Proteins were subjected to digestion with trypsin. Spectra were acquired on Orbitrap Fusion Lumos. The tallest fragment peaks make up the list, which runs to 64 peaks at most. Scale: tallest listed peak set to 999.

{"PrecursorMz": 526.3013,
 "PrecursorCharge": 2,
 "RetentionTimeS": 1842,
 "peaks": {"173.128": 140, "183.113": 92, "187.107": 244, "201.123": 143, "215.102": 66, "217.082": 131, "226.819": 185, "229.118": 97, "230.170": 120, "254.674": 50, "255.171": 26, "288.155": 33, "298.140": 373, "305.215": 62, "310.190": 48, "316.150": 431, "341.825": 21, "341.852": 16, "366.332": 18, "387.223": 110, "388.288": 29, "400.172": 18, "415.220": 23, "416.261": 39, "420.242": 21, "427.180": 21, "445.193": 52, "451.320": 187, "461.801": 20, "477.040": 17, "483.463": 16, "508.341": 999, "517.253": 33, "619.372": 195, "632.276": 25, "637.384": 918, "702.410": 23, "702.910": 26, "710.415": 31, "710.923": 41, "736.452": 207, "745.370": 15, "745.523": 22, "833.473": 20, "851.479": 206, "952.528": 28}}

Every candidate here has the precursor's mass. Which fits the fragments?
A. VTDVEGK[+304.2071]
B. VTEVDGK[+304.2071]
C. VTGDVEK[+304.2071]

It's A: VTDVEGK[+304.2071]. Match counts for b and y ions: 9 for A, 5 for B and 4 for C.

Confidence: very strong
Peak assignments:
* 508.341 = y2
* 637.384 = y3
* 316.150 = b3
* 298.140 = b3-H2O
* 187.107 = internal DV-CO
* 736.452 = y4
* 851.479 = y5
* 619.372 = y3-H2O
* 451.320 = y1
* 201.123 = b2
* 173.128 = a2
* 217.082 = internal TD
* 387.223 = a4
* 229.118 = internal VE
* 183.113 = b2-H2O
* 215.102 = internal DV
* 305.215 = cleaved tag
* 445.193 = internal TDVE
* 288.155 = a3
* 952.528 = y6
* 415.220 = b4
* 833.473 = y5-H2O